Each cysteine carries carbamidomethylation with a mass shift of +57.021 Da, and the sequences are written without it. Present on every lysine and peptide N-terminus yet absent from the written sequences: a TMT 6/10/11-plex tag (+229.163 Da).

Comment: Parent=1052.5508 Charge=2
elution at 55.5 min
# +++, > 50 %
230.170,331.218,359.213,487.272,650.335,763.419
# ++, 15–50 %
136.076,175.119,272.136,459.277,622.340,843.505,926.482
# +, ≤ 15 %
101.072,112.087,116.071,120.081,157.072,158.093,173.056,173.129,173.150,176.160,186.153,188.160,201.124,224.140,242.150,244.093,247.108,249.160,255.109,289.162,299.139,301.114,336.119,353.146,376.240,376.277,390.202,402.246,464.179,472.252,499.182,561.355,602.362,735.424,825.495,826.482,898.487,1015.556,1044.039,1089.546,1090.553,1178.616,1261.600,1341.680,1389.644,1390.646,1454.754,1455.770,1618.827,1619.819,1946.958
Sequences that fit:
1. EQYLYYGDQLLSLNR (0.99)
Modified residues: only the fixed ones
Calculated mass: 2103.0840 Da
Mass error: +1.5 ppm
Bond coverage: 12 of 14
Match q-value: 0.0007
What each peak is:
| m/z | ion |
|---|---|
| 101.072 | immonium Q |
| 112.087 | immonium R-NH3 |
| 136.076 | immonium Y |
| 158.093 | y1-NH3 |
| 173.056 | int(GD) |
| 173.129 | int(LS-CO) |
| 175.119 | y1 |
| 201.124 | int(LS) |
| 230.170 | tag ion |
| 242.150 | int(QL) |
| 244.093 | int(DQ) |
| 272.136 | y2-NH3 |
| 289.162 | y2 |
| 301.114 | int(GDQ) |
| 331.218 | a1 |
| 336.119 | int(YGD) |
| 359.213 | b1 |
| 402.246 | y3 |
| 459.277 | a2 |
| 464.179 | int(YGDQ) |
| 472.252 | y4-NH3 |
| 487.272 | b2 |
| 499.182 | int(YYGD) |
| 602.362 | y5 |
| 622.340 | a3 |
| 650.335 | b3 |
| 735.424 | a4 |
| 763.419 | b4 |
| 825.495 | y7-H2O |
| 826.482 | y7-NH3 |
| 843.505 | y7 |
| 898.487 | a5 |
| 926.482 | b5 |
| 1015.556 | y9 |
| 1044.039 | p-NH3++ |
| 1089.546 | b6 |
| 1090.553 | b6 isotope |
| 1178.616 | y10 |
| 1261.600 | b8 |
| 1341.680 | y11 |
| 1389.644 | b9 |
| 1390.646 | b9 isotope |
| 1454.754 | y12 |
| 1455.770 | y12 isotope |

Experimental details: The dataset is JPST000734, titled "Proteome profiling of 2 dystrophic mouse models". Organism: Mus musculus. Digestion was done with trypsin. Acquisition details: instrument Q Exactive, fragmentation HCD.